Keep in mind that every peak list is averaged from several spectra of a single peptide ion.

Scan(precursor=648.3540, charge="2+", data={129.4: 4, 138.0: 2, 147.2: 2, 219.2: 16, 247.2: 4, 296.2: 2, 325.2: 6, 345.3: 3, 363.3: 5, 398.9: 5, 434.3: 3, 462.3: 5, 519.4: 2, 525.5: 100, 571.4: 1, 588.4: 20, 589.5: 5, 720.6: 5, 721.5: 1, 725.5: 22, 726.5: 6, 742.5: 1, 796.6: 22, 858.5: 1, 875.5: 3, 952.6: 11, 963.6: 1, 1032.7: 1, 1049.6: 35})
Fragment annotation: y3 +AVR (345.3), y5 +GW (588.4), y6 +H (725.5), y6(2+) (363.3), y7 +A (796.6), y7(2+) (398.9), y9 +GV (952.6), y10 +P (1049.6), y10(2+) (525.5), b2 +VF (247.2), y10-NH3 (1032.7), a2 (219.2), y5 isotope (589.5), y6 isotope (726.5)
Peptide candidates:
1. VFPGVAHGWAVR (confident, 99%)
Modifications: none
Formula: C62H90N18O13
Calculated monoisotopic mass: 1294.6935 Da
Explained intensity: 87%
Backbone bonds with an ion: 6 of 11
Residues the ladder does not order: V1-F2, G4-V5, G8-W9, A10-R12

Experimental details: Material from Zea mays was analysed. Fragmentation mode: HCD. Fragment tolerance: 0.5 m/z.